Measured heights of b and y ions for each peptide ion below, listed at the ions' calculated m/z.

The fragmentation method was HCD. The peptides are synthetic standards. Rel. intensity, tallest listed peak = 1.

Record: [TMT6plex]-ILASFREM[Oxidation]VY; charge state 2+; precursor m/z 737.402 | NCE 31
	peak 343.254 / 1.00 b1
	peak 456.338 / 0.67 b2
	peak 527.375 / 0.33 b3
	peak 646.865 / 0.67 b9²⁺
	peak 1018.466 / 0.33 y8
	peak 1131.550 / 0.67 y9

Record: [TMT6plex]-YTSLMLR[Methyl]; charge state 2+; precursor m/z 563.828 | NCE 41
	peak 189.135 / 1.00 y1
	peak 302.219 / 0.05 y2
	peak 393.234 / 0.15 b1
	peak 433.259 / 0.01 y3
	peak 494.281 / 0.10 b2
	peak 546.343 / 0.01 y4
	peak 581.313 / 0.35 b3
	peak 633.375 / 0.03 y5
	peak 694.397 / 0.34 b4
	peak 734.423 / 0.05 y6
	peak 825.438 / 0.07 b5

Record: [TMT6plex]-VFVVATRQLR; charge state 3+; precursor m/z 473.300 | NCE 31
	peak 175.119 / 0.46 y1
	peak 286.685 / 0.02 y4²⁺
	peak 288.203 / 0.06 y2
	peak 329.239 / 0.18 b1
	peak 337.209 / 0.04 y5²⁺
	peak 372.727 / 0.02 y6²⁺
	peak 416.262 / 0.16 y3
	peak 422.262 / 0.02 y7²⁺
	peak 471.796 / 0.07 y8²⁺
	peak 476.307 / 0.55 b2
	peak 501.819 / 0.17 b7²⁺
	peak 545.330 / 0.31 y9²⁺
	peak 565.848 / 0.23 b8²⁺
	peak 575.375 / 1.00 b3
	peak 622.390 / 0.34 b9²⁺
	peak 673.410 / 0.02 y5
	peak 674.444 / 0.31 b4
	peak 744.448 / 0.04 y6
	peak 745.481 / 0.12 b5
	peak 843.516 / 0.04 y7
	peak 846.529 / 0.02 b6
	peak 1089.653 / 0.04 y9

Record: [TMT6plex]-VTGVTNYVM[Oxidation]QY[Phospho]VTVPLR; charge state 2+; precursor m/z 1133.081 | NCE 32
	peak 175.119 / 0.24 y1
	peak 288.203 / 0.02 y2
	peak 329.239 / 0.55 b1
	peak 385.256 / 1.00 y3
	peak 430.286 / 0.25 b2
	peak 484.324 / 0.14 y4
	peak 487.308 / 0.20 b3
	peak 585.372 / 0.13 y5
	peak 586.376 / 0.38 b4
	peak 684.440 / 0.08 y6
	peak 687.424 / 0.15 b5
	peak 801.467 / 0.19 b6
	peak 927.470 / 0.06 y7
	peak 964.530 / 0.23 b7
	peak 1055.529 / 0.05 y8
	peak 1063.599 / 0.30 b8
	peak 1202.564 / 0.07 y9
	peak 1210.634 / 0.04 b9
	peak 1301.632 / 0.05 y10
	peak 1464.696 / 0.06 y11
	peak 1578.739 / 0.03 y12
	peak 1679.786 / 0.05 y13
	peak 1680.791 / 0.06 b12
	peak 1781.838 / 0.02 b13
	peak 1835.876 / 0.03 y15
	peak 1880.907 / 0.05 b14
	peak 1936.924 / 0.05 y16

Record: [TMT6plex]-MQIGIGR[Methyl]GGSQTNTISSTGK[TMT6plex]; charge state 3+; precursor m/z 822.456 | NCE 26
	peak 361.211 / 0.23 b1
	peak 433.297 / 0.31 y2
	peak 489.269 / 0.15 b2
	peak 500.302 / 0.15 b7²⁺
	peak 534.345 / 0.25 y3
	peak 602.353 / 0.14 b3
	peak 621.377 / 0.27 y4
	peak 659.375 / 0.09 b4
	peak 664.869 / 0.12 b11²⁺
	peak 708.409 / 1.00 y5
	peak 715.393 / 0.11 b12²⁺
	peak 847.455 / 0.20 y15²⁺
	peak 879.480 / 0.66 b15²⁺
	peak 922.541 / 0.15 y7
	peak 922.996 / 0.23 b16²⁺
	peak 932.508 / 0.28 y17²⁺
	peak 966.512 / 0.15 b17²⁺
	peak 989.050 / 0.19 y18²⁺
	peak 1017.036 / 0.17 b18²⁺
	peak 1045.547 / 0.10 b19²⁺
	peak 1053.079 / 0.26 y19²⁺

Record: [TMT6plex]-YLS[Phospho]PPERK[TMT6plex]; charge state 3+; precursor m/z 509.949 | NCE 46
	peak 266.692 / 0.19 y2²⁺
	peak 331.213 / 0.02 y3²⁺
	peak 376.276 / 0.55 y1
	peak 379.740 / 0.15 y4²⁺
	peak 393.234 / 1.00 b1
	peak 428.266 / 0.68 y5²⁺
	peak 506.318 / 0.27 b2
	peak 532.377 / 0.04 y2
	peak 758.472 / 0.05 y4
	peak 855.525 / 0.03 y5
	peak 1135.607 / 0.02 y7

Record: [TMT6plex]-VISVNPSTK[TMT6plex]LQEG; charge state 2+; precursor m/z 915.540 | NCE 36
	peak 329.239 / 1.00 b1
	peak 442.323 / 0.54 b2
	peak 529.355 / 0.62 b3
	peak 628.423 / 0.31 b4
	peak 692.932 / 0.27 b9²⁺
	peak 742.466 / 0.50 b5
	peak 749.474 / 0.19 b10²⁺
	peak 803.482 / 0.19 y5
	peak 813.503 / 0.23 b11²⁺
	peak 878.024 / 0.15 b12²⁺
	peak 904.530 / 0.12 y6
	peak 926.551 / 0.04 b7
	peak 991.562 / 0.04 y7
	peak 1027.599 / 0.04 b8
	peak 1088.615 / 0.50 y8
	peak 1202.658 / 0.19 y9
	peak 1301.726 / 0.08 y10
	peak 1388.758 / 0.15 y11
	peak 1501.842 / 0.15 y12

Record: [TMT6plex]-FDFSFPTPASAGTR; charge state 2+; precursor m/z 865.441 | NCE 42
	peak 175.119 / 0.39 y1
	peak 276.167 / 0.04 y2
	peak 333.188 / 0.08 y3
	peak 377.239 / 0.26 b1
	peak 404.225 / 0.10 y4
	peak 491.257 / 0.12 y5
	peak 492.266 / 1.00 b2
	peak 562.294 / 0.02 y6
	peak 639.334 / 0.21 b3
	peak 659.347 / 0.17 y7
	peak 726.366 / 0.35 b4
	peak 760.395 / 0.02 y8
	peak 857.448 / 0.20 y9
	peak 873.434 / 0.19 b5
	peak 970.487 / 0.03 b6
	peak 1004.516 / 0.05 y10
	peak 1071.535 / 0.05 b7
	peak 1091.548 / 0.06 y11
	peak 1238.616 / 0.15 y12
	peak 1239.625 / 0.07 b9
	peak 1353.643 / 0.03 y13
	peak 1555.763 / 0.01 b13

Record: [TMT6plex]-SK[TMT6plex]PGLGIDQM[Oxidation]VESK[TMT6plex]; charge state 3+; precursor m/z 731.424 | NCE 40
	peak 317.202 / 0.12 b1
	peak 337.734 / 0.16 b2²⁺
	peak 376.276 / 0.26 y1
	peak 386.260 / 0.02 b3²⁺
	peak 414.771 / 0.15 b4²⁺
	peak 463.308 / 0.60 y2
	peak 471.313 / 0.22 b5²⁺
	peak 499.824 / 0.52 b6²⁺
	peak 556.366 / 0.14 b7²⁺
	peak 592.350 / 0.55 y3
	peak 613.879 / 1.00 b8²⁺
	peak 674.460 / 0.24 b2
	peak 677.908 / 0.38 b9²⁺
	peak 691.419 / 0.35 y4
	peak 751.426 / 0.03 b10²⁺
	peak 828.534 / 0.05 b4
	peak 838.454 / 0.02 y5
	peak 941.618 / 0.06 b5
	peak 966.513 / 0.02 y6
	peak 998.640 / 0.14 b6
	peak 1081.540 / 0.01 y7
	peak 1111.724 / 0.04 b7
	peak 1226.751 / 0.12 b8
	peak 1354.809 / 0.03 b9
	peak 1816.988 / 0.01 b13